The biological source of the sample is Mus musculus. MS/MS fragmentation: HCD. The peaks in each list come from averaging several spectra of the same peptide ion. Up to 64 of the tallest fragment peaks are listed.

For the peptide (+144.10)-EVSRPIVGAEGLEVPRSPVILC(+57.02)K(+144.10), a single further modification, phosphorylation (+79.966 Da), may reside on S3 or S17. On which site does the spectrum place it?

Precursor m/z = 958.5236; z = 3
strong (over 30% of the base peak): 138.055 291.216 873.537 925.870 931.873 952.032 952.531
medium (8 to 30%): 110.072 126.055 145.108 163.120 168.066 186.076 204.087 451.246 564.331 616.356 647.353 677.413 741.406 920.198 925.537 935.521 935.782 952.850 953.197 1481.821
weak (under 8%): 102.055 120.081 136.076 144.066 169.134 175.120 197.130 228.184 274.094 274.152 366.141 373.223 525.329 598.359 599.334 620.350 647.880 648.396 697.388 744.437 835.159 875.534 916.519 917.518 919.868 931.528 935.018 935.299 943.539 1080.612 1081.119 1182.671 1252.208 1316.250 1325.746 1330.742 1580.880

b13++ at 741.406, b7+ at 925.537 and b13+ at 1481.821 will fit S17 but will not fit S3. With the modification at S17, the peptide reads (+144.10)-EVSRPIVGAEGLEVPRS(+79.97)PVILC(+57.02)K(+144.10).

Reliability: secure, 99%
Ion assignments: immonium E = 102.055; tag ion = 145.108; internal-VP-CO = 169.134; internal-VP = 197.130; b1+ = 274.152; y1+ = 291.216; b2+ = 373.223; y2+ = 451.246; y3+ = 564.331; b4-H2O+ = 598.359; b4-NH3+ = 599.334; b4+ = 616.356; b11++ = 620.350; y9++ = 647.353; y10-H3PO4++ = 647.880; y4+ = 677.413; b13++ = 741.406; y6+ = 873.537; b16++ = 917.518; b7+ = 925.537; parent-H3PO4+++ = 925.870; b17-H3PO4++ = 952.032; parent-H2O+++ = 952.531; parent-NH3+++ = 952.850; parent-NH3+++ iso1 = 953.197; y19-H3PO4++ = 1080.612; y19-H3PO4++ iso1 = 1081.119; b10+ = 1182.671; b13+ = 1481.821; b14+ = 1580.880